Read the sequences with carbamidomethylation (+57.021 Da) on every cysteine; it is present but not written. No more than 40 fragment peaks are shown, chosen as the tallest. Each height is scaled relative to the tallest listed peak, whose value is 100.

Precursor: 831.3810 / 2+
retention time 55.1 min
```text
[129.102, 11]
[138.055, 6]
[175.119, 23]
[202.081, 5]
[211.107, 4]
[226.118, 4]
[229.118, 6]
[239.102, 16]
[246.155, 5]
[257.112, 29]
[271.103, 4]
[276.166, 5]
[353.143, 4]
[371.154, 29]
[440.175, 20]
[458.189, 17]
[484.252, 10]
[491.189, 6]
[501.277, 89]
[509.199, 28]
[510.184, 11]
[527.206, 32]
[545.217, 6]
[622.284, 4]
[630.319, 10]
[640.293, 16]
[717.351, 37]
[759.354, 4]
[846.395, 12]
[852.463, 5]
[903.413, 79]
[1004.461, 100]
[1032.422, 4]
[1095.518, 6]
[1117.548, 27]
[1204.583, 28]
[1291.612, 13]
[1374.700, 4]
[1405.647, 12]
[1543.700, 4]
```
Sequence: [Acetyl]-VDNSSLTGESEPQTR
Conf.: 0.85
Modified residues: acetylation on the N-terminus | Elemental formula: C66H108N20O30 | Mass error: -4.0 ppm | Cleavages seen: 12 of 14 | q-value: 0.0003
Peak labels: 1004.461 y9, 501.277 y4, 903.413 y8, 717.351 y6, 527.206 b5-H2O, 371.154 b3, 257.112 b2, 1204.583 y11, 1117.548 y10, 175.119 y1, 440.175 b4-H2O, 458.189 b4, 239.102 b2-H2O, 640.293 b6-H2O, 1291.612 y12, 1405.647 y13, 846.395 y7, 484.252 y4-NH3, 630.319 y5, 229.118 a2, 545.217 b5, 202.081 int. NS, 276.166 y2, 353.143 b3-H2O, 759.354 b7, 226.118 int. PQ

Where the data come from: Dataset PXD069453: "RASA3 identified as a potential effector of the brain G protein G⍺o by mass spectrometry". The specimen is from Mus musculus. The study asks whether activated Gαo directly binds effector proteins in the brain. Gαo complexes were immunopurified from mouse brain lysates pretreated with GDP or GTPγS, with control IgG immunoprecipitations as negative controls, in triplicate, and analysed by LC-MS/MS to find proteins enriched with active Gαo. The sample: material: whole brain lysate immunoprecipitate; treatment: anti-Gαo IP, GTPγS; dose: 100 µM nucleotide; extract: gel plug in-gel tryptic digest. The peptides come from proteins digested with trypsin. Run on Q Exactive Plus.